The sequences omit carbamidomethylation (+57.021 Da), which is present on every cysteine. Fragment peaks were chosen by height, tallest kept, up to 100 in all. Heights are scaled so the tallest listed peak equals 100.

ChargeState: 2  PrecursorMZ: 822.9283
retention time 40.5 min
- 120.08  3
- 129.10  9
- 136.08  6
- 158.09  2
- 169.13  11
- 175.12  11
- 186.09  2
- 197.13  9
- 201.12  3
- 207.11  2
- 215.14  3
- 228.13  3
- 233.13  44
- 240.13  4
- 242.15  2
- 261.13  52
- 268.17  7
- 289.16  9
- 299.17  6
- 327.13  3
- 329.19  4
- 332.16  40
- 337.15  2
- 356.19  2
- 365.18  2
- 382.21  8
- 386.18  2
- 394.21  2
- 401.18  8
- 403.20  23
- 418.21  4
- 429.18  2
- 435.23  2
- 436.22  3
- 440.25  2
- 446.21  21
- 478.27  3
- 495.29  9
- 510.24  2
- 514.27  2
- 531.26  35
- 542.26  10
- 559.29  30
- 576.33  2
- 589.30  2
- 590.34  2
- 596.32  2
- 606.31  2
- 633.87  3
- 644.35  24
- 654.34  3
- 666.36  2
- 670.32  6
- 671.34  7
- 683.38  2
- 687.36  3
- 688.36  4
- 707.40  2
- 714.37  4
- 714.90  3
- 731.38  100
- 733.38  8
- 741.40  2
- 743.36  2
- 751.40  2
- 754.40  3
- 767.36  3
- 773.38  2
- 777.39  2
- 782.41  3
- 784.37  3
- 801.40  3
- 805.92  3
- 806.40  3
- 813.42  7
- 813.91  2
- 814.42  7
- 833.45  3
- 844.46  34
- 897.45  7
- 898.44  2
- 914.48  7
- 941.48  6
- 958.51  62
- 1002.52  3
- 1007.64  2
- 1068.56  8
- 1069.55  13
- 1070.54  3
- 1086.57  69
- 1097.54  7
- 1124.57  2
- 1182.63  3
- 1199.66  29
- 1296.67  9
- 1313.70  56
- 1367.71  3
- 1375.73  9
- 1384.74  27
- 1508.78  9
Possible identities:
1) M[Oxidation]LANLQNISLQNNR, probability 99%
Modified residues: oxidation on M1 | Calculated mass: 1643.8413 Da | Precursor error: +0.4 ppm | Share of listed intensity explained: 80% | Backbone bonds with an ion: 12 of 13 | Taxon: Homo sapiens | Residues the ladder does not order: M1-L2
Ions assigned:
* 175.12 = y1+
* 289.16 = y2+
* 403.20 = y3+
* 531.26 = y4+
* 644.35 = y5+
* 731.38 = y6+
* 844.46 = y7+
* 958.51 = y8+
* 1086.57 = y9+
* 1199.66 = y10+
* 1313.70 = y11+
* 1384.74 = y12+
* 261.13 = b2+
* 332.16 = b3+
* 446.21 = b4+
* 559.29 = b5+
* 687.36 = b6+
* 801.40 = b7+
* 914.48 = b8+
* 158.09 = y1-NH3+
* 386.18 = y3-NH3+
* 941.48 = y8-NH3+
* 1068.56 = y9-H2O+
* 1069.55 = y9-NH3+
* 1182.63 = y10-NH3+
* 1296.67 = y11-NH3+
* 1367.71 = y12-NH3+
* 197.13 = b2-CH4SO+
* 268.17 = b3-CH4SO+
* 382.21 = b4-CH4SO+
* 429.18 = b4-NH3+
* 495.29 = b5-CH4SO+
* 542.26 = b5-NH3+
* 670.32 = b6-NH3+
* 784.37 = b7-NH3+
* 897.45 = b8-NH3+
* 233.13 = a2+
* 418.21 = a4+
* 814.42 = parent-NH3++
* 186.09 = internal AN
* 201.12 = internal IS
* 228.13 = internal NL
* 242.15 = internal LQ
* 299.17 = internal LAN

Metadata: Sample from Homo sapiens. Enzyme: trypsin. Tandem mass spectra were obtained by HCD.